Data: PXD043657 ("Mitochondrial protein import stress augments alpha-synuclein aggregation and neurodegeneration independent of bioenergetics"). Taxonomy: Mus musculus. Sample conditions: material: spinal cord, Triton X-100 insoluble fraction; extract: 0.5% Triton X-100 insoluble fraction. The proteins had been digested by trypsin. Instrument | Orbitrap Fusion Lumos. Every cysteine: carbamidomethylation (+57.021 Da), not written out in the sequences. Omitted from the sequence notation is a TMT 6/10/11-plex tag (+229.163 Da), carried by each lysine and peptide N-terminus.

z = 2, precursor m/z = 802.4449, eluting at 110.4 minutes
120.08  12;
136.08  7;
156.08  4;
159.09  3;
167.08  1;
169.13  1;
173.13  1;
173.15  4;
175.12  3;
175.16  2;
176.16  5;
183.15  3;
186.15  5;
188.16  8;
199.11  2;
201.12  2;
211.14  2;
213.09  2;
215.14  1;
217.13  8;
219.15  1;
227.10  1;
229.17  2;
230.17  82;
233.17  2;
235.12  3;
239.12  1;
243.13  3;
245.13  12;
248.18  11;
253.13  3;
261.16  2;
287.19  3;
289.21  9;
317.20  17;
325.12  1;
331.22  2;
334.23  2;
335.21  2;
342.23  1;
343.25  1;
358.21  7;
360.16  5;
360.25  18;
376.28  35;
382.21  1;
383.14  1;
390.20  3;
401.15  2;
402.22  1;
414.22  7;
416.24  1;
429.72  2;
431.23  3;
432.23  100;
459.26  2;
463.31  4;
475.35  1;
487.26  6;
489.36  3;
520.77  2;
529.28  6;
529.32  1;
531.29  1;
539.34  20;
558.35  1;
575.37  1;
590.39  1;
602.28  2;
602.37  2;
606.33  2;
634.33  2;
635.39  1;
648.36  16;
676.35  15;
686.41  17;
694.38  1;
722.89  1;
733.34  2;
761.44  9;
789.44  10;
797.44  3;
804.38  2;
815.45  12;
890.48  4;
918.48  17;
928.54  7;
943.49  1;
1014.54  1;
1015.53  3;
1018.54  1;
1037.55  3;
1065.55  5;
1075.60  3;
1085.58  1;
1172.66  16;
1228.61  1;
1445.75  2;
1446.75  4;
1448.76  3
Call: SDPFLEFYK (confidence 0.99)
PTMs: only the fixed ones; Elemental formula: C72[13C]8H116N12[15N]2O20; Theoretical neutral mass: 1602.8699 Da; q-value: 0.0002
Ion assignments:
imm(F)	120.08
imm(Y)	136.08
internal-DP	213.09
internal-LE-CO	215.14
internal-PF-CO	217.13
whole tag	230.17
internal-FL-CO	233.17
internal-LE	243.13
internal-PF	245.13
internal-FL	261.16
a1	289.21
b1	317.20
internal-PFL	358.21
internal-DPF	360.16
y1	376.28
internal-FLE	390.20
b2-H2O	414.22
b2	432.23
internal-PFLE	487.26
b3	529.28
y2	539.34
internal-PFLEF	634.33
a4	648.36
b4	676.35
y3	686.41
a5	761.44
b5	789.44
y4-H2O	797.44
y4	815.45
a6	890.48
b6	918.48
y5	928.54
a7	1037.55
b7	1065.55
y6	1075.60
y7	1172.66
b8	1228.61